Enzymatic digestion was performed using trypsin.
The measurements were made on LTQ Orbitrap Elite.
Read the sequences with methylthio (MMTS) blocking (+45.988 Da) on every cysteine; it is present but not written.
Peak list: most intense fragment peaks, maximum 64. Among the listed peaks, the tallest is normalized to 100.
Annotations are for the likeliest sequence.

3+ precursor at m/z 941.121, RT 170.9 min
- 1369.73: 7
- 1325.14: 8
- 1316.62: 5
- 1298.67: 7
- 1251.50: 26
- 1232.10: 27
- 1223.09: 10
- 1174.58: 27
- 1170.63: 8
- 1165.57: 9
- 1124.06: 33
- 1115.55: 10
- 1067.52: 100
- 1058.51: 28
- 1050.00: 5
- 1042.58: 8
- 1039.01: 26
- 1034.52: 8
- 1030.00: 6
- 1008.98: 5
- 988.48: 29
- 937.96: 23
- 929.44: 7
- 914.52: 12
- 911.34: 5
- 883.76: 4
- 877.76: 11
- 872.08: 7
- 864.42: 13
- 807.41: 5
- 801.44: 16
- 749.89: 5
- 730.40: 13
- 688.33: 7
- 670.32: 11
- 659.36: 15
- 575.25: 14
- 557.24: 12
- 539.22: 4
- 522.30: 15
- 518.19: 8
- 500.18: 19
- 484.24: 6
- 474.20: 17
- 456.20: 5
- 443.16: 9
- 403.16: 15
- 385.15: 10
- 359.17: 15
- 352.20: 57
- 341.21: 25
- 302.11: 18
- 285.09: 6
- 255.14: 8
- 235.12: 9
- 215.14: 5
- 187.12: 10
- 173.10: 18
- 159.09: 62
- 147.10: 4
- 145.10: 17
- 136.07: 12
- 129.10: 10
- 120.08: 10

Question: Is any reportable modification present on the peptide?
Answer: No modification to report.

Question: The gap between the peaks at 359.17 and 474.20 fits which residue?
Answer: Taking the difference yields 115.03, in agreement with aspartate (D), residue mass 115.03.

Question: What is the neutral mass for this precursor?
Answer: 2820.341 Da [(m/z − 1.00728) × 3].

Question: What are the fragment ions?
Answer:
255.14 y2
352.20 y3
522.30 y5
659.36 y6
730.40 y7
801.44 y8
914.52 y9
1042.58 y10
1170.63 y11
1369.73 y13
749.89 y14++
807.41 y15++
864.42 y16++
937.96 y17++
988.48 y18++
1039.01 y19++
1067.52 y20++
1124.06 y21++
1174.58 y22++
1232.10 y23++
1325.14 y24++
883.76 y24+++
359.17 b3
474.20 b4
575.25 b5
688.33 b6
1030.00 y19-H2O++
1058.51 y20-H2O++
1115.55 y21-NH3++
1165.57 y22-H2O++
1223.09 y23-H2O++
1316.62 y24-NH3++
557.24 b5-H2O
670.32 b6-H2O
929.44 b9-H2O
145.10 a2
235.12 int(PH)
302.11 int(WD)
385.15 int(WDT-H2O)
403.16 int(WDT)
120.08 imm(F)
159.09 imm(W)

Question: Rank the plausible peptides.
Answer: TAWDTLGTTFNDEAQQQLAAHGLPHV 99%